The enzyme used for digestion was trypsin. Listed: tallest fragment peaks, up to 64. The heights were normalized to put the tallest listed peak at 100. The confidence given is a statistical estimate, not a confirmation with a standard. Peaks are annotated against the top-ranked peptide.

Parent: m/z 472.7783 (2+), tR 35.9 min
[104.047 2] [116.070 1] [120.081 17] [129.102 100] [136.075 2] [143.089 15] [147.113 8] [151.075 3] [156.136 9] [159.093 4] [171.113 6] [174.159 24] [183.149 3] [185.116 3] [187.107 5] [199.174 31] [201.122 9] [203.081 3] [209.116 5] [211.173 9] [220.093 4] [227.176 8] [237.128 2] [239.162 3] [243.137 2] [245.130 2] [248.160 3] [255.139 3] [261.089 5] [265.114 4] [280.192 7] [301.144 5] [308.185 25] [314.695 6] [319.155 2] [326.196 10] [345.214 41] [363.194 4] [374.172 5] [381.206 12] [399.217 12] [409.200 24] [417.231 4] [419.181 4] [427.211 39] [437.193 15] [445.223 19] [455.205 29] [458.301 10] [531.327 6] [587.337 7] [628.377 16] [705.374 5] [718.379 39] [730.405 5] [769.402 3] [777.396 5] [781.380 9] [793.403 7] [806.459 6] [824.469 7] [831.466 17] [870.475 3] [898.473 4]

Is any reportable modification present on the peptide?
Negative.

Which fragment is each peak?
147.113 y1, 248.160 y2, 345.214 y3, 458.301 y4, 587.337 y5, 718.379 y6, 831.466 y7, 227.176 b2, 129.102 y1-H2O

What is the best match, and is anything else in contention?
{"ILMELPTK": 0.99}